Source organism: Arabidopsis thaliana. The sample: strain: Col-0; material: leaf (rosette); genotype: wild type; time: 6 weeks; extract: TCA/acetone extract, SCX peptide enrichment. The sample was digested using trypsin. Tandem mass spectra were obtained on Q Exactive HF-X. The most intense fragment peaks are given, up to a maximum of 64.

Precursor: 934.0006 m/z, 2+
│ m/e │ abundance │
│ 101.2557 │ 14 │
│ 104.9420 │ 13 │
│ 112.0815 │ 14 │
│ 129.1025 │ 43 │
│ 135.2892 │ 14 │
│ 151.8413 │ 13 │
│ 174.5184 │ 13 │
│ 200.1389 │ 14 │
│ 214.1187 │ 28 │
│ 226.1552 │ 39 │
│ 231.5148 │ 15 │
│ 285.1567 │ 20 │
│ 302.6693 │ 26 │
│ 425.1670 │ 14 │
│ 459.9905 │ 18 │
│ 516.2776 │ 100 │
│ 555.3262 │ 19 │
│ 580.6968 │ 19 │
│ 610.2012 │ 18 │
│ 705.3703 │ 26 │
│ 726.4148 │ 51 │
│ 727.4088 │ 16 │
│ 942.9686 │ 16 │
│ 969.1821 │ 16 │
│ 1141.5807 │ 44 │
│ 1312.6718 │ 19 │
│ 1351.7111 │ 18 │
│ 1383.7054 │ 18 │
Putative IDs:
1. AAAAAKAGSDLVDPLPKNGT (probable)
Modifications: none
Molecular formula: C80H135N23O28
Calculated monoisotopic mass: 1865.9847 Da
Mass error: +1.0 ppm
Matched intensity: 55%
Measured neutral mass: 1865.987 Da
Ions assigned:
200.1389  internal AK
214.1187  b(3)
226.1552  internal PK
285.1567  b(4)
516.2776  y(5)
555.3262  b(7)
726.4148  y(7)
1141.5807  b(13)
1312.6718  y(13)
1351.7111  b(15)
1383.7054  y(14)